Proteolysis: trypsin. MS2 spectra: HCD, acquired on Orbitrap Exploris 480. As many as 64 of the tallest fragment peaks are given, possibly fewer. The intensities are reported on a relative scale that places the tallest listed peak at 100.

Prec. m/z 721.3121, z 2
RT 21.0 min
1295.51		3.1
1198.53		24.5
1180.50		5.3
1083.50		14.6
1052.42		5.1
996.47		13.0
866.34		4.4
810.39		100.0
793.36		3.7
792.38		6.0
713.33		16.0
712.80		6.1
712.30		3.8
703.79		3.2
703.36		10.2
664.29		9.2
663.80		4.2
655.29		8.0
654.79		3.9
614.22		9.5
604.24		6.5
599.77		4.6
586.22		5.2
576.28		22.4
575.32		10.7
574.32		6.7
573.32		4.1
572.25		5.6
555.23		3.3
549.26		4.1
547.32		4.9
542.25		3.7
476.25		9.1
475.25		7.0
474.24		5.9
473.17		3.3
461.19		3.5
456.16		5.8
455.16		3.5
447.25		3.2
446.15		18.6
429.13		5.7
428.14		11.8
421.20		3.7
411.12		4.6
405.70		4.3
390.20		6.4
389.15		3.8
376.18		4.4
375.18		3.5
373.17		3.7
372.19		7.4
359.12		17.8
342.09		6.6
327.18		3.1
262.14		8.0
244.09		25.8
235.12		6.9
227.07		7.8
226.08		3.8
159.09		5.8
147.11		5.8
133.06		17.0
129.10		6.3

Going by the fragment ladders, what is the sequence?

Since the precursor at m/z 721.3121 has charge 2+, its neutral mass is 1440.610 Da.

y ladder, starting at 19.018 for water plus a proton, read from the C-terminus:
y1 147.11: +128.09 = K
y2 262.14: +115.03 = D
y3 390.20: +128.06 = Q
y4 576.28: +186.08 = W
y5 713.33: +137.05 = H
y6 810.39: +97.06 = P
y7 996.47: +186.08 = W
y8 1083.50: +87.03 = S
y9 1198.53: +115.03 = D
MH+ minus the last y ion: 243.09 = a gap that could be D + Q, or E + N, or G + W

Stepping through the b ions from the N-terminus, beginning from a proton (1.007):
b2 244.09: +243.08 = a gap that could be D + Q, or E + N, or G + W
b3 359.12: +115.03 = D
b4 446.15: +87.03 = S
b(n) 866.34: +420.19 = a gap, not read here
b(n) 1052.42: +186.08 = W
b(n) 1295.51: +243.09 = a gap that could be D + Q, or E + N, or G + W
From the end of the b ladder to the whole peptide (MH+, less water): 128.10 = K

Putting the steps together: [243.08]DSWPHWQDK. This is not a full sequence.

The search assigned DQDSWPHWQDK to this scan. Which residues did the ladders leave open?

The gap of 243.08 is DQ, calculated 243.086.
Total: 1440.606 Da calculated, 1440.610 Da from the precursor.

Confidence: 99%
Interpreted peaks: 129.10 y1-H2O, 147.11 y1, 159.09 W immonium, 226.08 b2-H2O, 227.07 b2-NH3, 235.12 int(PH), 244.09 b2, 262.14 y2, 342.09 b3-NH3, 359.12 b3, 372.19 y3-H2O, 373.17 y3-NH3, 389.15 int(DSW), 390.20 y3, 405.70 y6++, 421.20 int(WPH), 428.14 b4-H2O, 429.13 b4-NH3, 446.15 b4, 542.25 y8++, 549.26 int(PHWQ), 576.28 y4, 599.77 y9++, 614.22 b5-H2O, 654.79 y10-H2O++, 655.29 y10-NH3++, 663.80 y10++, 664.29 int(PHWQD), 712.30 precursor-H2O++, 712.80 precursor-NH3++, 713.33 y5, 792.38 y6-H2O, 793.36 y6-NH3, 810.39 y6, 866.34 b7, 996.47 y7, 1052.42 b8, 1083.50 y8, 1198.53 y9, 1295.51 b10